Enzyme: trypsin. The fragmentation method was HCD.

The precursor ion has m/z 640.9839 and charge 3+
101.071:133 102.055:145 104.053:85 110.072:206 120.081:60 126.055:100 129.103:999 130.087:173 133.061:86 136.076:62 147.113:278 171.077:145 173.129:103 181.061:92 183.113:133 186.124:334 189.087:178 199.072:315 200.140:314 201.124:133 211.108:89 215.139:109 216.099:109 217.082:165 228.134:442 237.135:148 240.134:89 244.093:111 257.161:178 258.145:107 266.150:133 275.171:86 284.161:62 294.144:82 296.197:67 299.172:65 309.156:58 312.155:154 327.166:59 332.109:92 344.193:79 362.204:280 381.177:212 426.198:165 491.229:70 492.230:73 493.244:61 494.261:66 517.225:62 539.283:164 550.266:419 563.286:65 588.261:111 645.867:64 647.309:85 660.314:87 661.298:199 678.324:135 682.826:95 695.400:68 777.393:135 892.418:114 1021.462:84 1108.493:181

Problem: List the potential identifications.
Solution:
  ESLNIAGKSEDVQGMSQK	99%

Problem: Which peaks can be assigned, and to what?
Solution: 129.10 y1-18, 228.13 internal-LN, 550.27 y5, 186.12 internal-GK, 199.07 b2-18, 200.14 internal-LN-28, 362.20 y3, 147.11 y1, 661.30 y6-17, 1108.49 y10, 257.16 y2-18, 189.09 a2, 130.09 y1-17, 426.20 b4-18, 217.08 b2, 539.28 b5-18, 312.16 b3-18, 102.06 a1, 678.32 y6, 777.39 y7, 101.07 Imm-Q, 183.11 internal-SL-18, 201.12 internal-SL, 892.42 y8, 216.10 internal-SQ, 258.15 y2-17, 173.13 internal-SL-28, 682.83 y13^2, 332.11 internal-SED, 660.31 y6-18, 275.17 y2, 647.31 y12^2, 104.05 Imm-M, 1021.46 y9, 344.19 y3-18, 299.17 internal-NIA, 493.24 y4

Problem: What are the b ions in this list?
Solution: b2.